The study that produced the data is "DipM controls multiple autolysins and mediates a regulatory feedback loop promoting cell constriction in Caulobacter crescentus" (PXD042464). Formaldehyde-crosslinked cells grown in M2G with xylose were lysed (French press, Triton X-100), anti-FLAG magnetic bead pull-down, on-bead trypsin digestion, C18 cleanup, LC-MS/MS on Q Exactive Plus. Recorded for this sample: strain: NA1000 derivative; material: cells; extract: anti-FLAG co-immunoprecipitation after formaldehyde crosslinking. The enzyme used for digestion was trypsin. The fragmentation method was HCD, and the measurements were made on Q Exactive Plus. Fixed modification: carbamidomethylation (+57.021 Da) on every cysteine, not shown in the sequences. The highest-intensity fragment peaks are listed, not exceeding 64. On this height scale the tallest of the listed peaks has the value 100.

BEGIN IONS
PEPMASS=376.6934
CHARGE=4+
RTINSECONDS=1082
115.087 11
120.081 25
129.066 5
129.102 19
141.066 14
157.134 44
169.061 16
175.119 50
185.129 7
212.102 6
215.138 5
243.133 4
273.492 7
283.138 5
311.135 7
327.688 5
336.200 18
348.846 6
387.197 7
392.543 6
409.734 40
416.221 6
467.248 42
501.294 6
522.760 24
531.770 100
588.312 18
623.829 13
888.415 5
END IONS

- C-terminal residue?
  R = arginine.

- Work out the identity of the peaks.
  120.08 -> imm(F) | 129.07 -> int. GA | 157.13 -> int. AI-CO | 169.06 -> b2-H2O+ | 175.12 -> y1+ | 185.13 -> int. AI | 215.14 -> int. IE-CO | 243.13 -> int. IE | 273.49 -> y6+++ | 311.14 -> b4-H2O+ | 327.69 -> y5-NH3++ | 336.20 -> y5++ | 387.20 -> y3+ | 392.54 -> y9+++ | 409.73 -> y6++ | 416.22 -> y10+++ | 467.25 -> y7++ | 522.76 -> y8-H2O++ | 531.77 -> y8++ | 588.31 -> y9++ | 623.83 -> y10++

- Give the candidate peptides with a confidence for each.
  EGAAIEDFKRPDR
Posterior probability: 0.99
Alternative assignments: nothing close

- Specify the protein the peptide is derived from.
  UDP-glucose 6-dehydrogenase (CCNA_02465, A0A0H3C9U8), residues 155 to 167 (shared; other genes: 1).

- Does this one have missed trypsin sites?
  n = 1; after K9.